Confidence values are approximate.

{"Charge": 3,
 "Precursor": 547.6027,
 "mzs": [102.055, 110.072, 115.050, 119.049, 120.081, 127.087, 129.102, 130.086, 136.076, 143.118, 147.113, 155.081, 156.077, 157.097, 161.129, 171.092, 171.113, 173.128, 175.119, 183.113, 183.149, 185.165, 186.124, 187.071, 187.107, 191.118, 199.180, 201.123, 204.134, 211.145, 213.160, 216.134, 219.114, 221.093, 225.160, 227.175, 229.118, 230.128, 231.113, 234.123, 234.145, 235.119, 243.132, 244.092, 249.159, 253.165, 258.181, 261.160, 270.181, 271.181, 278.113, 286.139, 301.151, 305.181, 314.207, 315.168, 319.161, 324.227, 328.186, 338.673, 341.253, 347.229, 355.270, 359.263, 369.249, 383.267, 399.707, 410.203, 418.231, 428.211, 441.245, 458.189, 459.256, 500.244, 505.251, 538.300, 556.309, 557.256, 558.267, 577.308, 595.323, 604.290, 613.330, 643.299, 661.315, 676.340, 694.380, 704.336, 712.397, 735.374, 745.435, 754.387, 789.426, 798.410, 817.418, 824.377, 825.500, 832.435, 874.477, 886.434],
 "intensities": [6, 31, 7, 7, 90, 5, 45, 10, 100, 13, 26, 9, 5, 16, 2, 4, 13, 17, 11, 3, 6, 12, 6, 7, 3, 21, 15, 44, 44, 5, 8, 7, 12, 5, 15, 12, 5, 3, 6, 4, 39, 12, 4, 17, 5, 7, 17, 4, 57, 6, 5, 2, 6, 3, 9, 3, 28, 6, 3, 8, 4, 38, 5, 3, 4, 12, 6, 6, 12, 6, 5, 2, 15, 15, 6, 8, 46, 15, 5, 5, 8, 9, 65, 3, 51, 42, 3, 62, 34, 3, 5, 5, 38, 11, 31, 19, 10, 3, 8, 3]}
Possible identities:
- LRDDGFLYGGEVDGK 99%
Theoretical neutral mass: 1639.7842 Da; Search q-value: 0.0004; Taxon: Neurospora crassa; Measured neutral mass: 1639.786 Da
Fragment annotation: immonium E 102.055; immonium F 120.081; b2-NH3++ 127.087; y1-H2O+ 129.102; y1-NH3+ 130.086; immonium Y 136.076; y1+ 147.113; y2-H2O+ 186.124; y2-NH3+ 187.107; y2+ 204.134; internal GGE 244.092; b2-NH3+ 253.165; internal YGG 278.113; internal GEV 286.139; y3-H2O+ 301.151; y3+ 319.161; y4+ 418.231; b4+ 500.244; y6+ 604.290; y7-H2O+ 643.299; y7+ 661.315; a6+ 676.340; b6+ 704.336; a7+ 789.426; b7+ 817.418; y8+ 824.377

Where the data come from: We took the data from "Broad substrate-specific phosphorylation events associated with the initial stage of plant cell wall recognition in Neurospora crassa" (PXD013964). Organism(s): Neurospora crassa. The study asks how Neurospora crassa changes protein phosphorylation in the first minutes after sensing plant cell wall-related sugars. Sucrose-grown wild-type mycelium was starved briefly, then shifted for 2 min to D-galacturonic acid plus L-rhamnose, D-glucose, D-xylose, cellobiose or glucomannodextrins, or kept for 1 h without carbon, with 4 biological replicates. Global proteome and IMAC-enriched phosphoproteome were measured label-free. For digestion, trypsin was used. The experiment used Q Exactive as its mass spectrometer.